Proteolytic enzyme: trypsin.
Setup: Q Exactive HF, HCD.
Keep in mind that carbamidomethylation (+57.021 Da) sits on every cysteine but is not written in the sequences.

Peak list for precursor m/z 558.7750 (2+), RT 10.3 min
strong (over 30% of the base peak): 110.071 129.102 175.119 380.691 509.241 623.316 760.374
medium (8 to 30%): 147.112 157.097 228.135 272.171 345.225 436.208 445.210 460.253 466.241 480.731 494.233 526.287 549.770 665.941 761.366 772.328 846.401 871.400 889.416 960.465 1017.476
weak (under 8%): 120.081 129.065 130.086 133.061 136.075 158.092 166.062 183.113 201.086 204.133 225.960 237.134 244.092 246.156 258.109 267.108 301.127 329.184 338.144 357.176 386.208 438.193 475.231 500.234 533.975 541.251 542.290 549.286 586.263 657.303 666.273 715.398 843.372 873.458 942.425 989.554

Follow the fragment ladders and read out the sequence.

A precursor at m/z 558.7750 with charge 2+ means a neutral mass of 1115.535 Da.

y ladder as read from the C-terminus, with water plus a proton (19.018) as the base:
y1 175.119: +156.101 = R
y2 246.156: +71.037 = A
y3 345.225: +99.069 = V
y4 460.253: +115.028 = D
y5 623.316: +163.063 = Y
y6 760.374: +137.058 = H
y7 889.416: +129.042 = E
y8 960.465: +71.049 = A
y9 1017.476: +57.011 = G
Gap from the last y ion to MH+: 99.07 = V

b series from the N-terminal end, starting value H+ (1.007):
b? 157.097: +156.090 = a gap consistent with R, or G + V
b? 228.135: +71.038 = A
b? 357.176: +129.041 = E
b? 494.233: +137.057 = H
b? 657.303: +163.070 = Y
b? 772.328: +115.025 = D
b? 871.400: +99.072 = V
b? 942.425: +71.025 = A
MH+ minus water minus the last b ion: 156.11 = R

The matching sequence is VGAEHYDVAR, which has a calculated mass of 1115.536 Da.

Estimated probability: 99%
Peak labels: imm(H) 110.07; internal GA 129.07; a2 129.10; imm(Y) 136.08; b2 157.10; y1-NH3 158.09; y1 175.12; internal AE 201.09; b3 228.14; y2 246.16; internal GAE 258.11; internal EH 267.11; a4 329.18; internal AEH 338.14; y3 345.23; b4 357.18; y6++ 380.69; y7++ 445.21; y4 460.25; a5 466.24; y8++ 480.73; b5 494.23; y9-H2O++ 500.23; y9++ 509.24; parent-H2O++ 549.77; y5 623.32; b6 657.30; y6 760.37; b7 772.33; b8 871.40; y7 889.42; b9 942.43; y8 960.47; y9 1017.48